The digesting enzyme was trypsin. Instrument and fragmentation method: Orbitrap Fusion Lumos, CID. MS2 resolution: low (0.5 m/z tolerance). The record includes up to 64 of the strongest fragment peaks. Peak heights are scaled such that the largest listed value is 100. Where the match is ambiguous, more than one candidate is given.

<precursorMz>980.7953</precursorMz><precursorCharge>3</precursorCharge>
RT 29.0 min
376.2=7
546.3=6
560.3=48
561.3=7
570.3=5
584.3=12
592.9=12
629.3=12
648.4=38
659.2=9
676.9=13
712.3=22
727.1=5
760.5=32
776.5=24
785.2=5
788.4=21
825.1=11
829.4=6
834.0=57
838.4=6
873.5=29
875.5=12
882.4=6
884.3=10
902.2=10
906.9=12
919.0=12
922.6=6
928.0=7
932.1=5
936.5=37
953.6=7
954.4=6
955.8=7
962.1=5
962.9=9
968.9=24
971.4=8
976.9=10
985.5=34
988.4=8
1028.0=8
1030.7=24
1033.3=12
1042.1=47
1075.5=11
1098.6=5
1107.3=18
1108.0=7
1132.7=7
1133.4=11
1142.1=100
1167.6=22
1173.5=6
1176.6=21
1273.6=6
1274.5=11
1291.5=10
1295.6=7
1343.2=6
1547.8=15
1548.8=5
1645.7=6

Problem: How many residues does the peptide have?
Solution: The peptide is 22 residues long.

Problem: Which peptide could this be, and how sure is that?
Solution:
* (tmt)-STQIENQHQGAQDTSDLMS(ph)PSK(tmt) (99%)

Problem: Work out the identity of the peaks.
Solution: 376.2 (y1+), 546.3 (b3+), 560.3 (y3+), 561.3 (y3+ 13C), 584.3 (b8++), 629.3 (y4-H3PO4+), 648.4 (b9++), 659.2 (b4+), 676.9 (b10++), 712.3 (b11++), 760.5 (y5-H3PO4+), 776.5 (b12++), 788.4 (b5+), 825.1 (b13-H2O++), 834.0 (b13++), 838.4 (y14-H3PO4++), 873.5 (y6-H3PO4+), 875.5 (b14-H2O++ or y21+++), 884.3 (b14++ or b6-H2O+), 902.2 (b6+), 906.9 (y15-H3PO4++), 919.0 (b15-H2O++), 928.0 (b15++), 953.6 (y6-H2O+), 971.4 (y6+), 976.9 (b16-H2O++ or b16-NH3++), 985.5 (b16++), 988.4 (y7-H3PO4+), 1028.0 (y17-H3PO4++), 1030.7 (b7+), 1042.1 (b17++), 1075.5 (y8-H3PO4+), 1098.6 (b18-H2O++), 1107.3 (b18++), 1132.7 (y18-H2O++), 1167.6 (b8+), 1173.5 (y8+), 1176.6 (y9-H3PO4+), 1274.5 (y9+), 1291.5 (y10-H3PO4+), 1295.6 (b9+), 1547.8 (y13-H3PO4+), 1548.8 (y13-H3PO4+ 13C), 1645.7 (y13+)

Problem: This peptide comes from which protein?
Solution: Integrator complex subunit 10 (INTS10, Q9NVR2), residues 213 to 234.

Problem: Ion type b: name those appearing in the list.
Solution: b3, b4, b5, b6, b7, b8, b9, b10, b11, b12, b13, b15, b16, b17 and b18.

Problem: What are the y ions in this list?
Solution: y1, y3, y6, y8, y9 and y13.

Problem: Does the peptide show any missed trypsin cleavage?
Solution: No, none.